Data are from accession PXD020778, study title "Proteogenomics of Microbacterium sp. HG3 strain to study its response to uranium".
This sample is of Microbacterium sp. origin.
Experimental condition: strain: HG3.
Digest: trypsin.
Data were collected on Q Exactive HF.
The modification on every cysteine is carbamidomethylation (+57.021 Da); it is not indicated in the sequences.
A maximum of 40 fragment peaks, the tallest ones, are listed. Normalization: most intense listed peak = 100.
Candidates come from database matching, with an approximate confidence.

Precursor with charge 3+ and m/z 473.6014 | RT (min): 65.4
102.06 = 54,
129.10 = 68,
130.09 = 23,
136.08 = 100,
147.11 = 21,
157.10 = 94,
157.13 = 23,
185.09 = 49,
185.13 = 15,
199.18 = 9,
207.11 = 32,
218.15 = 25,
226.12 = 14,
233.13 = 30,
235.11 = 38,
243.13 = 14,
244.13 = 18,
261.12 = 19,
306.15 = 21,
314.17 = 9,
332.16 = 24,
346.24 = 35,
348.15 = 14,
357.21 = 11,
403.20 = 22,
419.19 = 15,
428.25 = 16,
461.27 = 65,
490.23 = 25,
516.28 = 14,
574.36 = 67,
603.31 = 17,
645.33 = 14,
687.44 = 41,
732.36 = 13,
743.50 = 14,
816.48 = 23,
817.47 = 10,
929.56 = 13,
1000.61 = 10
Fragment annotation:
y1 +K: 147.11
y2 +A: 218.15
y3 +K: 346.24
y4 +D: 461.27
y5 +L: 574.36
y6 +L: 687.44
y7 +E: 816.48
y8 +L: 929.56
y9 +A: 1000.61
b2 +SP: 185.09
b3 +Y: 348.15
b4 +A: 419.19
b5 +A: 490.23
b6 +L: 603.31
b7 +E: 732.36
y1-H2O: 129.10
y1-NH3: 130.09
a2: 157.10
int. AL-CO: 157.13
int. AL: 185.13
int. YA-CO: 207.11
int. PY-CO: 233.13
int. YA: 235.11
int. LE: 243.13
int. DK: 244.13
int. PY: 261.12
int. YAA: 306.15
int. ALE: 314.17
int. PYA: 332.16
int. LDK: 357.21
int. PYAA: 403.20
int. LDKA: 428.25
int. PYAAL: 516.28
int. PYAALE: 645.33
Imm-E: 102.06
Imm-Y: 136.08
Peptide call: SPYAALELLDKAK
ID confidence: high, 98%
Theoretical neutral mass: 1417.7817 Da
Mass error: +0.5 ppm
Bonds covered: 11 of 12
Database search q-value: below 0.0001
Order not shown by the fragments: S1-P2